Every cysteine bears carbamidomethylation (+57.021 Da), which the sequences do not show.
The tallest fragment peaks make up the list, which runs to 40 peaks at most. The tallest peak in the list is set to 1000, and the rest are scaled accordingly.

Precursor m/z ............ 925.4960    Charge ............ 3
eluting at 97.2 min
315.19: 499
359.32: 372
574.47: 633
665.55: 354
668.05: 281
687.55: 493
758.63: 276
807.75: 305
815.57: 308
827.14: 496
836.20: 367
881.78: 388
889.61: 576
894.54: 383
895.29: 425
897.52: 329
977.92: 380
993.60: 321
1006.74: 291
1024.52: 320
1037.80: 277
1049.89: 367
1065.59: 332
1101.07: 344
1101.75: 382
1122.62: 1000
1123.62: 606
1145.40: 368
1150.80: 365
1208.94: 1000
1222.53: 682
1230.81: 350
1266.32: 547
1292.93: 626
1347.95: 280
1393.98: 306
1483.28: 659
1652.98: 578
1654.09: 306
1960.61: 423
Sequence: AGSVPSLAAGLLFGGLAGLGSYQLSQDPK
Confidence: 90%
Modifications: none
Molecular formula: C125H200N32O39
Error: +0.4 ppm
Share of listed intensity explained: 53%
Measured neutral mass: 2773.466 Da
Residues the ladder does not order: A1-V4, P5-L12, F13-A17, G18-L19, S21-Y22, S25-Q26, P28-K29
Peak labels:
315.19: 499 "b4"
359.32: 372 "y3"
574.47: 633 "y5"
665.55: 354 "b8-H2O"
668.05: 281 "?"
687.55: 493 "y6"
758.63: 276 "y15-H2O(2+)"
807.75: 305 "?"
815.57: 308 "y7"
827.14: 496 "b19(2+)"
836.20: 367 "?"
881.78: 388 "?"
889.61: 576 "?"
894.54: 383 "?"
895.29: 425 "?"
897.52: 329 "?"
977.92: 380 "?"
993.60: 321 "?"
1006.74: 291 "?"
1024.52: 320 "?"
1037.80: 277 "b12"
1049.89: 367 "?"
1065.59: 332 "y9"
1101.07: 344 "b24(2+)"
1101.75: 382 "?"
1122.62: 1000 "y10"
1123.62: 606 "y10 13C"
1145.40: 368 "?"
1150.80: 365 "?"
1208.94: 1000 "b26(2+)"
1222.53: 682 "?"
1230.81: 350 "y25(2+)"
1266.32: 547 "b27(2+)"
1292.93: 626 "y12"
1347.95: 280 "?"
1393.98: 306 "?"
1483.28: 659 "?"
1652.98: 578 "b19"
1654.09: 306 "b19 13C"
1960.61: 423 "?"

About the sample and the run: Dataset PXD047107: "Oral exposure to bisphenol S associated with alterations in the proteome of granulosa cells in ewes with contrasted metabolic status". The sample comes from Ovis aries. Sample details: strain: Ile-de-France; material: granulosa cells from preovulatory follicles; fraction: gel band 4. Digestion protease: trypsin. Data were collected on LTQ Orbitrap Velos. The fragment scans are low resolution (about ±0.5 m/z).